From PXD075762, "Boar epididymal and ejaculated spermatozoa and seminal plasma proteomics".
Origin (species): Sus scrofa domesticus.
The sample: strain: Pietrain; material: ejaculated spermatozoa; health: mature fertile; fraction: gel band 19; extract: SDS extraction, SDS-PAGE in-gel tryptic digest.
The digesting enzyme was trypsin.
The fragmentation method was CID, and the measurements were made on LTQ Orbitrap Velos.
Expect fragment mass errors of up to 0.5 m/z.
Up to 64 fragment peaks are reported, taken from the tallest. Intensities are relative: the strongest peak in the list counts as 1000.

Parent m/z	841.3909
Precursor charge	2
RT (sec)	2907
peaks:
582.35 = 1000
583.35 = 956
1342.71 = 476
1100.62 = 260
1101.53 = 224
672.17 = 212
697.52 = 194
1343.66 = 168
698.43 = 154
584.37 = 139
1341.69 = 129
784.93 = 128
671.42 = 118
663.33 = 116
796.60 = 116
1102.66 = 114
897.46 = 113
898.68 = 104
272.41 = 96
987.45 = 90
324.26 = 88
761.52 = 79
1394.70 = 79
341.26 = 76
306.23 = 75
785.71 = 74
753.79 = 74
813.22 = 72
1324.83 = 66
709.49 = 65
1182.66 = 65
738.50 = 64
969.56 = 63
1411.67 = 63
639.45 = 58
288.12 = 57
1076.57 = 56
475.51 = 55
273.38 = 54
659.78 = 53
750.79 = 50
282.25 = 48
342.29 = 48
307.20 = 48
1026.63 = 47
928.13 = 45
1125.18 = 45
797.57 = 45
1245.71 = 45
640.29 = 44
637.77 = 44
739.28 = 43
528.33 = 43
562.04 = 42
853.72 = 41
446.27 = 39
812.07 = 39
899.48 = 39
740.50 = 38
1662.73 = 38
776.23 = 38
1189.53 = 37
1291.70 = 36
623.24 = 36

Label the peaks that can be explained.
y(2) = 272.41, b(3)-NH3 = 324.26, b(3) = 341.26, y(5) = 582.35, b(5)-NH3 = 639.45, y(11)++ = 671.42, y(6) = 697.52, y(7) = 796.60, y(7) isotope = 797.57, y(8) = 897.46, y(9) = 1026.63, b(9) = 1100.62, b(9) isotope = 1101.53, y(11)-NH3 = 1324.83, y(11) = 1341.69

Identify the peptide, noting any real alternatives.
NPEPW[+31.9898]ETVDPNVPR, probability 90%

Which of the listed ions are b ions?
b3 and b9.